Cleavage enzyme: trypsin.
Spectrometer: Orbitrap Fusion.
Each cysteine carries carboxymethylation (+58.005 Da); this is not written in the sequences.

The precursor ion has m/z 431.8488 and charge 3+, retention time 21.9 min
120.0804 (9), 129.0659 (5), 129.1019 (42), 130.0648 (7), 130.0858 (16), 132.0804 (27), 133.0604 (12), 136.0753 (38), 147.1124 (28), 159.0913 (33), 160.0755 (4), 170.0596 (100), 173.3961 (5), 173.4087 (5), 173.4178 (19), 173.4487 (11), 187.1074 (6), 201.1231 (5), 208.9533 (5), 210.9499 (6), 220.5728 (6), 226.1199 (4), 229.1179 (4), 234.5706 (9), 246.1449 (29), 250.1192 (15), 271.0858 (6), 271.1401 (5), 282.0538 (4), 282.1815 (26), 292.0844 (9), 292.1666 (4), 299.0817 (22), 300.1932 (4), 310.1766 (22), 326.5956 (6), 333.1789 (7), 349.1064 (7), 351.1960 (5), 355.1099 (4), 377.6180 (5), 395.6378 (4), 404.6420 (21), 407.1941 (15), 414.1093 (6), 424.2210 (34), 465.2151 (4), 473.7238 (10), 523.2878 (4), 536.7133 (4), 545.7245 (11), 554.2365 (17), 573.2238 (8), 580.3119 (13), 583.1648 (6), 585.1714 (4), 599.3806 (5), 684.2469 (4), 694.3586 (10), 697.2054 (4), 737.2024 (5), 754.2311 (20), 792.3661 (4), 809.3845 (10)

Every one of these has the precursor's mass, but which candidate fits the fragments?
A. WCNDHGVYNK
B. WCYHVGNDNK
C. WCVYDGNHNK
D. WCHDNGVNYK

Answer: D
Number of matched b and y ions: 6 for A, 3 for B, 3 for C and 9 for D.

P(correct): 99%
Marked peaks:
* 147.1124 = y1
* 310.1766 = y2
* 424.2210 = y3
* 523.2878 = y4
* 580.3119 = y5
* 694.3586 = y6
* 809.3845 = y7
* 473.7238 = y8^2
* 554.2365 = y9^2
* 129.1019 = y1-H2O
* 130.0858 = y1-NH3
* 292.1666 = y2-H2O
* 407.1941 = y3-NH3
* 792.3661 = y7-NH3
* 465.2151 = y8-NH3^2
* 545.7245 = y9-NH3^2
* 697.2054 = b5-NH3
* 349.1064 = b5-NH3^2
* 754.2311 = b6-NH3
* 377.6180 = b6-NH3^2
* 271.1401 = int(NGV)
* 414.1093 = int(CHD)
* 136.0753 = immonium Y
* 159.0913 = immonium W